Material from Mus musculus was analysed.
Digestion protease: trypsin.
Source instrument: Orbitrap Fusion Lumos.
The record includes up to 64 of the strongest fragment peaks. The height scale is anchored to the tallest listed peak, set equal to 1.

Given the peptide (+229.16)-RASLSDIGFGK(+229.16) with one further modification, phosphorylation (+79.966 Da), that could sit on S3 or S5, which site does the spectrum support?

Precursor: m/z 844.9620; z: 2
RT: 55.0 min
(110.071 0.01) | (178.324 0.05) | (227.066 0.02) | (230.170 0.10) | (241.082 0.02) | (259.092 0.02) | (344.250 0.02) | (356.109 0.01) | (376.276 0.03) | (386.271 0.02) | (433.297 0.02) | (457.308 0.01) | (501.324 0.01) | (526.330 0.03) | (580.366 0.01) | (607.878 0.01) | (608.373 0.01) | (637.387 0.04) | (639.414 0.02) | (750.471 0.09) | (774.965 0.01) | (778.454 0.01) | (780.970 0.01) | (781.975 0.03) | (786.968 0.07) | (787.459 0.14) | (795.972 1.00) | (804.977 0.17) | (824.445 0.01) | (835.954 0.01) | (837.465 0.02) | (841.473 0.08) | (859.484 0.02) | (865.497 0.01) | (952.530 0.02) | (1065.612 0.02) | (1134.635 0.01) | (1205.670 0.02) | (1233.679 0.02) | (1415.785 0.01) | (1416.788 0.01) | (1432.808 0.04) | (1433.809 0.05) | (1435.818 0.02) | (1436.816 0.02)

Evidence: y7 at 952.530 and y8 at 1065.612. Fits S3. Does not fit S5. S3 is the modified position, so the peptide reads (+229.16)-RAS(+79.97)LSDIGFGK(+229.16).

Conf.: 0.99
Interpreted peaks:
| m/z | ion |
|---|---|
| 230.170 | intact tag |
| 376.276 | y1 |
| 386.271 | b1 |
| 433.297 | y2 |
| 457.308 | b2 |
| 526.330 | b3-H3PO4 |
| 580.366 | y3 |
| 637.387 | y4 |
| 639.414 | b4-H3PO4 |
| 750.471 | y5 |
| 795.972 | precursor-H3PO4++ |
| 835.954 | precursor-H2O++ |
| 841.473 | b6-H3PO4 |
| 865.497 | y6 |
| 952.530 | y7 |
| 1065.612 | y8 |
| 1134.635 | y9-H3PO4 |
| 1205.670 | y10-H3PO4 |